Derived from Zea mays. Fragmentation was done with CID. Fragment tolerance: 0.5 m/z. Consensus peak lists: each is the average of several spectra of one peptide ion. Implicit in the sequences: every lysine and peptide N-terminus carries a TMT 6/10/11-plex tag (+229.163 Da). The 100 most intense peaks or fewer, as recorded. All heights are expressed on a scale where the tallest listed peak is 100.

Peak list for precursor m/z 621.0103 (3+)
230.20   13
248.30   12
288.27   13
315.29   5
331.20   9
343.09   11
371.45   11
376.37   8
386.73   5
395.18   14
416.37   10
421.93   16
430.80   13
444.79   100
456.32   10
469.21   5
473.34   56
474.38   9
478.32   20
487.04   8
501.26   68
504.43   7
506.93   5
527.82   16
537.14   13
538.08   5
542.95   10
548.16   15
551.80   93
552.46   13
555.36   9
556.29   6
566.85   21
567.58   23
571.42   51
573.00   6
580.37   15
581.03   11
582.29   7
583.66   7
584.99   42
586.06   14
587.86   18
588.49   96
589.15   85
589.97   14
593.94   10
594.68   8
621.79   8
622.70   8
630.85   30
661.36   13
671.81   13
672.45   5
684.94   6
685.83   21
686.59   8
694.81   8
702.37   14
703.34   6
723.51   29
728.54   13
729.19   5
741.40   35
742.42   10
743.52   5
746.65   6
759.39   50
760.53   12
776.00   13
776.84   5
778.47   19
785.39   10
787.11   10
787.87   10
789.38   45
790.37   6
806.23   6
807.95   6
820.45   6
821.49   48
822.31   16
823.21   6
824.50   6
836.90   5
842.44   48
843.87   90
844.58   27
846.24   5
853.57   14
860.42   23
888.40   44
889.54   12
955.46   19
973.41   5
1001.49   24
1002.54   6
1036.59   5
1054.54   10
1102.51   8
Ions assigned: 288.27 = y2; 416.37 = y3; 430.80 = y8(2+); 473.34 = y4; 474.38 = y4 M+1; 501.26 = b7(2+); 542.95 = b8-18(2+); 548.16 = b3; 551.80 = b8(2+); 571.42 = b9-18(2+); 580.37 = b9(2+); 630.85 = b10(2+); 661.36 = b4; 685.83 = b11-18(2+); 694.81 = b11(2+); 702.37 = y6; 703.34 = y6 M+1; 723.51 = b12(2+); 759.39 = y7; 760.53 = y7 M+1; 787.87 = b13(2+); 789.38 = b5; 790.37 = b5 M+1; 843.87 = b14(2+); 860.42 = y8; 888.40 = b6; 889.54 = b6 M+1; 1001.49 = b7; 1002.54 = b7 M+1; 1102.51 = b8
Peptide: M(+15.99)GNIQVLTGTQGQIR [near certain, 99%]
Modifications: oxidation on M1 | Formula: C75[13C]4H138N23[15N]O25S | Cleavages seen: 12 of 14 | Stretches of unproven order: M1-N3